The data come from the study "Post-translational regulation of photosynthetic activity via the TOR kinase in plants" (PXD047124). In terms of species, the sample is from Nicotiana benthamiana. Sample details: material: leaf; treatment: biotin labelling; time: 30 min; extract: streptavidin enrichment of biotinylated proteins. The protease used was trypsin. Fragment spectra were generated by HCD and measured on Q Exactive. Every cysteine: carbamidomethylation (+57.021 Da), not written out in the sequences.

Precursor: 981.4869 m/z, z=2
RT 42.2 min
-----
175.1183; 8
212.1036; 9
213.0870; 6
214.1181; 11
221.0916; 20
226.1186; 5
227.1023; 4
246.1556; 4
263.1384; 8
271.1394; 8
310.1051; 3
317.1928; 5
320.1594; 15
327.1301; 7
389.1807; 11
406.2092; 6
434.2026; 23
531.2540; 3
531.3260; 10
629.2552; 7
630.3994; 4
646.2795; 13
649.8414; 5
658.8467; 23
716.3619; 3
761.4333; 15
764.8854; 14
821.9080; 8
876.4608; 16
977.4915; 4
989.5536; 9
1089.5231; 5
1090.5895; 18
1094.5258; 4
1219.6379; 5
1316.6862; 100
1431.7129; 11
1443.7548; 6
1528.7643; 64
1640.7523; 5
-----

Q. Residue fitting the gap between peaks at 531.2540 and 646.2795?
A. A residue mass of 115.0269, that of aspartate (D), matches the observed gap of 115.0255.

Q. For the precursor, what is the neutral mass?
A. 1960.959 Da, found by subtracting 1.00728 from the m/z and multiplying the difference by 2.

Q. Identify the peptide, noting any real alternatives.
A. YGVNPDPETLDMVTLAAR
P(correct): 0.99

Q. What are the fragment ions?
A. 175.1183 -> y1 | 212.1036 -> internal-NP | 213.0870 -> internal-PD | 214.1181 -> internal-VN | 221.0916 -> b2 | 227.1023 -> internal-PE | 246.1556 -> y2 | 271.1394 -> internal-GVN | 317.1928 -> y3 | 320.1594 -> b3 | 327.1301 -> internal-NPD | 406.2092 -> a4 | 434.2026 -> b4 | 531.2540 -> b5 | 531.3260 -> y5 | 629.2552 -> b6-NH3 | 646.2795 -> b6 | 649.8414 -> y12-H2O²⁺ | 658.8467 -> y12²⁺ | 716.3619 -> y13²⁺ | 761.4333 -> y7 | 764.8854 -> y14²⁺ | 821.9080 -> y15²⁺ | 876.4608 -> y8 | 1090.5895 -> y10 | 1219.6379 -> y11 | 1316.6862 -> y12 | 1431.7129 -> y13 | 1528.7643 -> y14

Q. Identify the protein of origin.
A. Uncharacterized protein C167.05 (LOC104229279, A0A1U7X140, Nicotiana sylvestris), residues 76 to 93; it is shared, with other genes numbering 1.

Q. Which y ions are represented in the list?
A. y1, y2, y3, y5, y7, y8, y10, y11, y12, y13, y14 and y15.

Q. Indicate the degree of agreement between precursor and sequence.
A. The theoretical m/z is 981.4855, which gives an error of +1.4 ppm.